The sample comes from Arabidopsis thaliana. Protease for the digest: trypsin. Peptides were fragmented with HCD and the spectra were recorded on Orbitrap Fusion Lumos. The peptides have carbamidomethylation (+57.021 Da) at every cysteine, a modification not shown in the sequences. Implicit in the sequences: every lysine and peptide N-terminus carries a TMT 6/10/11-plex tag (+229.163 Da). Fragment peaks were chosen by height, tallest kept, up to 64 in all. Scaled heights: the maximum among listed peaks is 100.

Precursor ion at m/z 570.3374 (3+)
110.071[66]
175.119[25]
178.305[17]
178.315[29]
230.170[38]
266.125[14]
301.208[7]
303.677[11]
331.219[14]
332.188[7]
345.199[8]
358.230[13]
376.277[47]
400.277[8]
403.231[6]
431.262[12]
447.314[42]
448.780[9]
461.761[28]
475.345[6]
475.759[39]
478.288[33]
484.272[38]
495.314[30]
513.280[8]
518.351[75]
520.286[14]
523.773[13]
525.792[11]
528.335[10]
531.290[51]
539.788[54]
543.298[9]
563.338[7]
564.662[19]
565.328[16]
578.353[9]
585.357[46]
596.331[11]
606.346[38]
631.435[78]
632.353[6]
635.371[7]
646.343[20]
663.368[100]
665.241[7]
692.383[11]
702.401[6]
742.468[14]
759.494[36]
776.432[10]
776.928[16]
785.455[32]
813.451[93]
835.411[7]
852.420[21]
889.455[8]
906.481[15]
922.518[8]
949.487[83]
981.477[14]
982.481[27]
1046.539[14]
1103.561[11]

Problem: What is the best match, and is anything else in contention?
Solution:
1. QIGGPMHQLAAK	0.99

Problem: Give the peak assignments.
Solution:
imm. H: 110.071
whole tag: 230.170
HQ internal: 266.125
b1: 358.230
y1: 376.277
y2: 447.314
y6(2+): 448.780
b7(2+): 475.759
y3: 518.351
b3: 528.335
b8(2+): 539.788
p-NH3(3+): 564.662
b4: 585.357
b9(2+): 596.331
y4: 631.435
y5-NH3: 742.468
y5: 759.494
a6: 785.455
b6: 813.451

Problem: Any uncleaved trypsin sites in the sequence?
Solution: No missed sites.

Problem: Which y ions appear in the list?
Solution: y1, y2, y3, y4, y5 and y6.

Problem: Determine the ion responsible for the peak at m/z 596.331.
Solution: m/z 596.331 is due to b9(2+), that is, the first 9 residues (QIGGPMHQL), charge 2+.